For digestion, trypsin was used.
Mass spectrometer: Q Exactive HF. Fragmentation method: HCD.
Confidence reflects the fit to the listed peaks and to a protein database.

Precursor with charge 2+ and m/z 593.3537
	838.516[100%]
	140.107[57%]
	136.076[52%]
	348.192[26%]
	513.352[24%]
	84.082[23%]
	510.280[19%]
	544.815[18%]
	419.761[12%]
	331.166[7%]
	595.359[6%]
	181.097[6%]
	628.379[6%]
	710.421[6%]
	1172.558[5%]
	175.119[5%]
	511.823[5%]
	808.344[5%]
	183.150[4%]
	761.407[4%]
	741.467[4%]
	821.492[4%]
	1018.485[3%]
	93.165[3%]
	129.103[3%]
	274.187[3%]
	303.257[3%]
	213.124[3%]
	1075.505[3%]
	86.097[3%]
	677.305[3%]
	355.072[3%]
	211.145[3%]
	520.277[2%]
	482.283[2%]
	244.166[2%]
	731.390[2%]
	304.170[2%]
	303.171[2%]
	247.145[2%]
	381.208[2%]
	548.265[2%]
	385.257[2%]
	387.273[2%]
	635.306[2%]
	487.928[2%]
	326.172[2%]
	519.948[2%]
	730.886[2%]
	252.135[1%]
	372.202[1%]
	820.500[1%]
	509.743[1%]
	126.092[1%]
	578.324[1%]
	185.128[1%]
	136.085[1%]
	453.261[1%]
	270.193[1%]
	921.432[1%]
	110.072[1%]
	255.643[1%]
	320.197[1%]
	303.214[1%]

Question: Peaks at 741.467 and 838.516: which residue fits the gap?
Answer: Subtraction gives 97.049, which matches the residue mass of proline (P) (97.053).

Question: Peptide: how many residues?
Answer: The peptide has 9 residues.

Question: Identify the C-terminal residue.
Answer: Lysine, i.e. K.

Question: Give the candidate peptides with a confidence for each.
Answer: YK[+56.0262]PLDLRPK (90%)

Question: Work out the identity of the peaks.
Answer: Imm-K-NH3 84.082; Imm-L/I 86.097; y1-H2O 129.103; Imm-Y 136.076; int(PL-CO) 183.150; int(PL) 211.145; y2 244.166; int(LR) 270.193; a2 320.197; int(PLD) 326.172; b2-NH3 331.166; b2 348.192; y7²⁺ 419.761; y8²⁺ 511.823; y4 513.352; int(PLDLR) 595.359; y5 628.379; y6 741.467; y7-H2O 820.500; y7-NH3 821.492; y7 838.516